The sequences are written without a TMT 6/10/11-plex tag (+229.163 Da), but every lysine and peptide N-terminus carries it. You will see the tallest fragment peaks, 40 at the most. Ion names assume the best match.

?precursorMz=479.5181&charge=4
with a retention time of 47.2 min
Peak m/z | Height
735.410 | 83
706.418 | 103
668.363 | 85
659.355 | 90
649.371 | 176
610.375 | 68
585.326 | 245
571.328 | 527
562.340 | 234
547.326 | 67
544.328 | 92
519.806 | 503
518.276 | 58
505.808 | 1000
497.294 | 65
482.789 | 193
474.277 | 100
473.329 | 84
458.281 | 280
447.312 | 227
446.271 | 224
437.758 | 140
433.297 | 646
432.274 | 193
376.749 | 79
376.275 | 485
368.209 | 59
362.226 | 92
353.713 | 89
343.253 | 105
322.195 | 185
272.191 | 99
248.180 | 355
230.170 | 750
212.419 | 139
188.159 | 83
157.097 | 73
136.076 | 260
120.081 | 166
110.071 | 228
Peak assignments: 376.275: y1 +K; 433.297: y2 +G; 562.340: y3 +E; 649.371: y4 +S; 343.253: b1 +L; 362.226: b4^2 +SHR; 446.271: b6^2 +PA; 519.806: b7^2 +F; 585.326: b8^2 +M; 544.328: y3-18; 706.418: b4-17; 353.713: b4-17^2; 437.758: b6-17^2; 668.363: b10-18^2; 110.071: imm. H; 120.081: imm. F; 230.170: whole tag
Best candidate: LSHRPAFMPSEGK (very high)
Calculated mass: 1914.0551 Da; Precursor error: -6.2 ppm; Source protein: Actinin alpha 3 (ACTN3, E7D103); Protein positions: 362-374; Precursor neutral mass: 1914.043 Da

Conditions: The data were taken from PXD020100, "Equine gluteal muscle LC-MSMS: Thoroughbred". Biological source: Equus caballus. The sample: strain: Thoroughbred; material: gluteus medius muscle; mixed groups: 5 RER-susceptible and 5 control horses in one TMT11 multiplex. Peptides were produced with trypsin as the protease. Note that the instrument was Q Exactive HF.